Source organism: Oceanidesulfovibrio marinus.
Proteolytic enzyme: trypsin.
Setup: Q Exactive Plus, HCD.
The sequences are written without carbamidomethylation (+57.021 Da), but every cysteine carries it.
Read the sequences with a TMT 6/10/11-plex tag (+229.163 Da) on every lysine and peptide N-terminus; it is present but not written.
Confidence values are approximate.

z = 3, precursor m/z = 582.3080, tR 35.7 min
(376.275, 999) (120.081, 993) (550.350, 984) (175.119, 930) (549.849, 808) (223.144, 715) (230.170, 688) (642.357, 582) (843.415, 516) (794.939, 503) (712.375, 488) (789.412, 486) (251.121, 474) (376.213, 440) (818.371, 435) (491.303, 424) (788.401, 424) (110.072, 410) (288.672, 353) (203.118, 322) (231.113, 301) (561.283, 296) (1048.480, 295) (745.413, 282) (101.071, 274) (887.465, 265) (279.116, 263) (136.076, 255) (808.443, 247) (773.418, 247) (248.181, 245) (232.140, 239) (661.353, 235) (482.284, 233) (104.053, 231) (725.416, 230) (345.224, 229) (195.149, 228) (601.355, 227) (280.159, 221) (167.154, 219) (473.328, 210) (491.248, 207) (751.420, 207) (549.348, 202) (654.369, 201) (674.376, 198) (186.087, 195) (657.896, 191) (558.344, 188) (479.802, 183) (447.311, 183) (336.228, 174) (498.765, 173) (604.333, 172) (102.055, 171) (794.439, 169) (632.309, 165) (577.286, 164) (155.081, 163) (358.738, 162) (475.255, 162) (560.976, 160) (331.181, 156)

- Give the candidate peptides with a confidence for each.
  M(ox)NIGQIMETHLGR (confident)

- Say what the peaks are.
  175.12 -> y1; 232.14 -> y2; 345.22 -> y3; 482.28 -> y4; 712.38 -> y6; 843.42 -> y7; 491.25 -> b2; 604.33 -> b3; 661.35 -> b4; 789.41 -> b5; 725.42 -> b5-CH4SO; 560.98 -> parent-CH4SO+++; 101.07 -> imm(Q); 102.06 -> imm(E); 104.05 -> imm(M); 110.07 -> imm(H); 230.17 -> cleaved tag

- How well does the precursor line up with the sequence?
  Error in ppm: +3.4 (calculated m/z 582.3060).

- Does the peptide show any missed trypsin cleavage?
  Count: 0.

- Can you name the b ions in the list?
  b2, b3, b4 and b5.